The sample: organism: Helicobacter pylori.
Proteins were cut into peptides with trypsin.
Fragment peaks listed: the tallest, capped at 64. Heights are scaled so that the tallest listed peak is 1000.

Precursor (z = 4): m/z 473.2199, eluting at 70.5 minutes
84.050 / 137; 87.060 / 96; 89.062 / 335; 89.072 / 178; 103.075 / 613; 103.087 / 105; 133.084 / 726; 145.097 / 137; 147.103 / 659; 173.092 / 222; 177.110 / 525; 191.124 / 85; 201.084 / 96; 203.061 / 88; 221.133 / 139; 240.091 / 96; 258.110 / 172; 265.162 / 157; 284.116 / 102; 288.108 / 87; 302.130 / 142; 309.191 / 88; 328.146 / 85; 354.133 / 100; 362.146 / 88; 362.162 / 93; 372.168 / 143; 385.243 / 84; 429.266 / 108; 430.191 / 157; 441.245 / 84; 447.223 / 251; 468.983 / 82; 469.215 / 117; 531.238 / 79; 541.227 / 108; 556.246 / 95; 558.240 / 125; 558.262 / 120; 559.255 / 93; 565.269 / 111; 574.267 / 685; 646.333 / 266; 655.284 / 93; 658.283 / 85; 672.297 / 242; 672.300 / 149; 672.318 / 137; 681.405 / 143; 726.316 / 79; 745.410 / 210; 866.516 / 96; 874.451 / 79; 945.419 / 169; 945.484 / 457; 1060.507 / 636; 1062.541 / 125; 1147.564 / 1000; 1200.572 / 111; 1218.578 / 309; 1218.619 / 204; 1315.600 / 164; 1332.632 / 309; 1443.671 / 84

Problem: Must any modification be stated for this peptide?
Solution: Yes. Reportable: oxidation on M15.

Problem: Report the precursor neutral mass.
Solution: First m/z − 1.00728, then × 4: 1888.850 Da.

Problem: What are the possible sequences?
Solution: TAEQQNASDAEVSHM(ox)KK
Confidence: 0.99
Alternative assignments: -

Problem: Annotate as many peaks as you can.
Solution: y5 at 646.33, y6 at 745.41, y7 at 874.45, y8 at 945.48, y9 at 1060.51, y10 at 1147.56, y10 2+ at 574.27, y11 at 1218.58, y12 at 1332.63, b2 at 173.09, b3 at 302.13, b4 at 430.19, b5 at 558.26, b6 at 672.30, y6-CH4SO at 681.41, y10-H2O 2+ at 565.27, y11-H2O at 1200.57, y12-NH3 at 1315.60, y13-NH3 at 1443.67, b5-NH3 at 541.23, b7-NH3 at 726.32, a2 at 145.10, int EQ at 258.11

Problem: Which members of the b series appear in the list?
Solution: b2, b3, b4, b5 and b6.

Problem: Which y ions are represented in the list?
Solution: y5, y6, y7, y8, y9, y10, y11 and y12.

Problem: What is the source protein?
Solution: DUF465 domain-containing protein (AA973_05620, A0A024C2Q9, Helicobacter pylori), residues 35 to 51 (other genes whose proteins hold it: 4).

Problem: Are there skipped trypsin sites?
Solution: Cleavage was missed after K16, for a total of 1.